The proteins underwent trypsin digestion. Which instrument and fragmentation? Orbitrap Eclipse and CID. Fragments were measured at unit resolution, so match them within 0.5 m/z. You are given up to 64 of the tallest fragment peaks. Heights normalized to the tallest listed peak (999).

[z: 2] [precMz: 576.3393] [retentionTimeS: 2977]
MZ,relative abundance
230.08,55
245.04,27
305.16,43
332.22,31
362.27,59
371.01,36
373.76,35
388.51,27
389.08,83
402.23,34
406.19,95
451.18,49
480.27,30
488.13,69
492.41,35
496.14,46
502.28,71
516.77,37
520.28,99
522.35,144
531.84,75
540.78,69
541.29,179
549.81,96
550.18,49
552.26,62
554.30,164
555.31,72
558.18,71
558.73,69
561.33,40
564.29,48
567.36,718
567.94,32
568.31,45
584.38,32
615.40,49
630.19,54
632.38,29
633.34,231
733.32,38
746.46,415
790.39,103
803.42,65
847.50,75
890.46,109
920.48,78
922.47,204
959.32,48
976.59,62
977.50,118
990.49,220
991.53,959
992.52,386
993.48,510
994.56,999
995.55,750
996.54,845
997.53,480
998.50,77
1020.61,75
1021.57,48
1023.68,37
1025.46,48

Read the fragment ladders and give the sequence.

The precursor m/z of 576.3393 at charge 2+ translates to a neutral mass of 1150.664 Da.

From the C-terminus, the y series, with water plus one proton (19.018) as its origin:
y? 406.19: +387.17 = unidentified residues
y? 632.38: +226.19 = a mass that would fit E + P, or L/I + L/I
y? 733.32: +100.94 = T
y? 790.39: +57.07 = G
Last y ion to whole peptide (MH+): 361.28 = G with the terminal +304.21

Take a proton (1.007) as the start and read the b series from the N-terminus:
b1 362.27: +361.26 = G with the terminal +304.21
b3 520.28: +158.01 = a mass that would fit A + S, or G + T
b4 633.34: +113.06 = L/I
b5 746.46: +113.12 = L/I
b6 803.42: +56.96 = G
b7 890.46: +87.04 = S
b8 977.50: +87.04 = S
Delta (MH+ - H2O - last b): 156.16 = R

Sequence matched: [+304.2071]-GGTILGSSR (theoretical mass 1150.663 Da). Telling L from I takes more than these masses.

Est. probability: 99%
Peak identities: y2-NH3 at 245.04; b1 at 362.27; y4-NH3 at 389.08; y4 at 406.19; b3 at 520.28; precursor-H2O++ at 567.36; y6 at 632.38; b4 at 633.34; y7 at 733.32; b5 at 746.46; y8 at 790.39; b6 at 803.42; b7 at 890.46; b8 at 977.50